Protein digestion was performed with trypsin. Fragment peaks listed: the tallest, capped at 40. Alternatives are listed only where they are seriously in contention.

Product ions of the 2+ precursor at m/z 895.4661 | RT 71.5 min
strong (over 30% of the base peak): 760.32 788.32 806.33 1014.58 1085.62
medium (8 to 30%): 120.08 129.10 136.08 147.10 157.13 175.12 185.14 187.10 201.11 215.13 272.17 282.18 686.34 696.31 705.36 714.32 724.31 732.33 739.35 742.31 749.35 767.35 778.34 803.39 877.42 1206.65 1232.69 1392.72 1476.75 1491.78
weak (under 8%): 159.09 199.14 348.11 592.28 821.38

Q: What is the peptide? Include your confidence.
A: ALEDEFAPIVIMATNR
Posterior probability: 0.90

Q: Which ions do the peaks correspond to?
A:
y1 +R	175.12
y5	592.28
y6 +I	705.36
y9 +PIV	1014.58
y10 +A	1085.62
y11 +F	1232.69
y13 +DE	1476.75
y14++ +E	803.39
a2	157.13
internal API	282.18
F immonium	120.08

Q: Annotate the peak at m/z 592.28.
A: The signal at m/z 592.28 corresponds to y5, namely the last 5 residues (MATNR), charge 1+.

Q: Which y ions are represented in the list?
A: y1, y5, y6, y9, y10, y11, y13 and y14.

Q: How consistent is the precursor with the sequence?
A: Taking 895.4613 as the calculated m/z, the error equals +5.4 ppm.

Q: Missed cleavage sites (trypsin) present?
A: Missed sites: 0.